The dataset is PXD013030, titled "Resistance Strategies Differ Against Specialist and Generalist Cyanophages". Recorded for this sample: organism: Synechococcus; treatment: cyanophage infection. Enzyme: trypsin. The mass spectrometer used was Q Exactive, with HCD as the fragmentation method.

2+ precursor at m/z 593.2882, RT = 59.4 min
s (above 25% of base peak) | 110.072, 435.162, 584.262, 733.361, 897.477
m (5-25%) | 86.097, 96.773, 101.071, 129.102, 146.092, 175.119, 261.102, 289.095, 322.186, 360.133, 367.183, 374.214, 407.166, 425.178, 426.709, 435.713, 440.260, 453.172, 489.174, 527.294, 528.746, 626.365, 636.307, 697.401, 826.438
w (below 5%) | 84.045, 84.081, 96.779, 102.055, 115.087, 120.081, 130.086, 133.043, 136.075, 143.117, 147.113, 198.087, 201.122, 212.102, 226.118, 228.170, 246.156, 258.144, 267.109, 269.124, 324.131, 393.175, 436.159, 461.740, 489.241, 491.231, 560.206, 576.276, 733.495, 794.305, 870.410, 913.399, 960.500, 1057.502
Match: [+57.0215]-AC[+57.0215]AEAVSPAPR (fairly confident)
Elemental formula: C48H80N16O17S
Monoisotopic mass: 1184.5608 Da
Bond coverage: 8 of 10
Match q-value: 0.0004
Neutral mass: 1184.562 Da
Order not fixed by the main ion series: P8-P10
Peak annotations: {"175.119": "y1", "440.260": "y4", "527.294": "y5", "626.365": "y6", "697.401": "y7", "826.438": "y8", "897.477": "y9", "1057.502": "y10", "289.095": "b2", "360.133": "b3", "489.174": "b4", "560.206": "b5", "101.071": "a1", "261.102": "a2", "258.144": "AVS internal", "84.045": "immonium E-18", "102.055": "immonium E", "133.043": "immonium C(cam)"}